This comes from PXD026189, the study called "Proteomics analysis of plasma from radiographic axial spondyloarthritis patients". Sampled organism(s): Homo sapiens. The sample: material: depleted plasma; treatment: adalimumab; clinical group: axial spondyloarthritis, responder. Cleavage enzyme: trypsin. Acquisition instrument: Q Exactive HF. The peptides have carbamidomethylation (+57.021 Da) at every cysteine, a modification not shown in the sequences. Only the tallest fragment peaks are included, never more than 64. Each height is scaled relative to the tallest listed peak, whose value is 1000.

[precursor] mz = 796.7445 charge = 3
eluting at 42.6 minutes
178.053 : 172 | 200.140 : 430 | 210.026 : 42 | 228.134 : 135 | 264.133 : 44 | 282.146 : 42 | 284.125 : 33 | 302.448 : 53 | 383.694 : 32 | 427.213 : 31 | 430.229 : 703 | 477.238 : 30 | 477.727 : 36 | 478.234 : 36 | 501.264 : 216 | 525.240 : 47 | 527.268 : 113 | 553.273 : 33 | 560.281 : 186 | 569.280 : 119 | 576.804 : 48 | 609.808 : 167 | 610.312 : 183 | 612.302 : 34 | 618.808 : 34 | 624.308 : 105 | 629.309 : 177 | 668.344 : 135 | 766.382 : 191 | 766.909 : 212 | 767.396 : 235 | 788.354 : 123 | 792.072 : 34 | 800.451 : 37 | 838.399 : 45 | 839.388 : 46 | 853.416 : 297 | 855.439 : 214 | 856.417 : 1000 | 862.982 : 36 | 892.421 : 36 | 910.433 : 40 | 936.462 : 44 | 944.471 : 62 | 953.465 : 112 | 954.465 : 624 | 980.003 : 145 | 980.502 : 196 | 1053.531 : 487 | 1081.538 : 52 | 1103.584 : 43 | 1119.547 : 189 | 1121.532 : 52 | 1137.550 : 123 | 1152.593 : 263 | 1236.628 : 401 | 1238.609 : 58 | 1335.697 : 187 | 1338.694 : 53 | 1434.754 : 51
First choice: NILDRQ[+0.9840]DPPSVVVTSHQAPGEK (prob. 0.90)
Modifications: deamidation on Q6; Calculated mass: 2387.2081 Da; Backbone bonds with an ion: 12 of 21; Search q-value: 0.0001; Source protein: Zinc-alpha-2-glycoprotein (AZGP1, P25311); Protein positions: 199-220
Peak assignments: 430.229 [y(4)], 501.264 [y(5)], 766.382 [y(7)], 383.694 [y(7)(2+)], 853.416 [y(8)], 427.213 [y(8)(2+)], 954.465 [y(9)], 477.727 [y(9)(2+)], 1053.531 [y(10)], 527.268 [y(10)(2+)], 1152.593 [y(11)], 576.804 [y(11)(2+)], 1338.694 [y(13)], 766.909 [y(15)(2+)], 228.134 [b(2)], 856.417 [b(7)], 953.465 [b(8)], 477.238 [b(8)(2+)], 1137.550 [b(10)], 569.280 [b(10)(2+)], 1236.628 [b(11)], 618.808 [b(11)(2+)], 1335.697 [b(12)], 668.344 [b(12)(2+)], 1434.754 [b(13)], 944.471 [b(17)(2+)], 980.003 [b(18)(2+)], 612.302 [y(6)-NH3], 936.462 [y(9)-H2O], 838.399 [b(7)-H2O], 839.388 [b(7)-NH3], 1119.547 [b(10)-H2O], 560.281 [b(10)-H2O(2+)], 609.808 [b(11)-H2O(2+)], 610.312 [b(11)-NH3(2+)], 200.140 [a(2)], 264.133 [PPS-H2O internal], 282.146 [PPS internal], 284.125 [PGE internal], 980.502 [b(18)(2+) 13C]